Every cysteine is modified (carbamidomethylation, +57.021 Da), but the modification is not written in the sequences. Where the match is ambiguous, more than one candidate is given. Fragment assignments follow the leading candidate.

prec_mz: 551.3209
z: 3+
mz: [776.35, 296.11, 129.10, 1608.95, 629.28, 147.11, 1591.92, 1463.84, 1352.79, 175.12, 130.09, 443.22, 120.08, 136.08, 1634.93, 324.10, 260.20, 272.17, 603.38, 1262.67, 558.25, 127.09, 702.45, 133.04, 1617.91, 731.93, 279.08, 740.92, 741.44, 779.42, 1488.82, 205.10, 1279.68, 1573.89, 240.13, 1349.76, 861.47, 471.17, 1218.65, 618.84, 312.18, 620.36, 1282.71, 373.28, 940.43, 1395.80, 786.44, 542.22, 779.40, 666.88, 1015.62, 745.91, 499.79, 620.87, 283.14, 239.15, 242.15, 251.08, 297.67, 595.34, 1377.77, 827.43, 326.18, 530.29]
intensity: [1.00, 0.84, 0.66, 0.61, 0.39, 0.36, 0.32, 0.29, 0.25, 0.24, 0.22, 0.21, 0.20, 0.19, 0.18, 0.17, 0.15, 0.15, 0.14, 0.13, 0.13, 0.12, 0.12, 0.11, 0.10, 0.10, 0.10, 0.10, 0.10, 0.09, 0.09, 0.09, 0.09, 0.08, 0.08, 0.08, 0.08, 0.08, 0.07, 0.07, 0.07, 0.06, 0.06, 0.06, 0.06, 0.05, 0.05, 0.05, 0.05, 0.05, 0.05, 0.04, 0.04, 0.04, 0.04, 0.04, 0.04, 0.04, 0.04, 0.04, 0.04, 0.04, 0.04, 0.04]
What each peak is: y1-H2O 129.10, y1-NH3 130.09, y1 147.11, b2-H2O 239.15, b2-NH3 240.13, y2 260.20, b5++ 297.67, b6++ 326.18, y3 373.28, y5 603.38, y6 702.45, b7 779.42, b11-NH3 1262.67, b11 1279.68, y11 1282.71, y12-H2O 1377.77, y12 1395.80, b13-NH3 1488.82
First choice: KQLSHGQK(+43.01)VTELLK
Confidence: 0.90
Modified residues: carbamylation on K8; Formula: C72H126N22O22; Monoisotopic mass: 1650.9417 Da; Backbone bonds with an ion: 10 of 13; Source protein: ATP synthase subunit alpha (atpA, A0A330GMN2); Measured neutral mass: 1650.941 Da; Residues the ladder does not order: K1-Q2, S4-H5, T10-E11

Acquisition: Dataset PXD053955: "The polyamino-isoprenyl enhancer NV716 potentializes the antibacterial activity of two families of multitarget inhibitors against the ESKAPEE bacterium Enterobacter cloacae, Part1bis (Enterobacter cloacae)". The sample comes from Enterobacter cloacae. The sample: strain: ATCC 23355; material: cell lysate; extract: streptavidin enrichment of click-labelled proteins. Peptides were produced with trypsin as the protease. The measurements were made on Q Exactive Plus. Where isotope peaks gave a fragment's charge, it was converted to its singly charged m/z.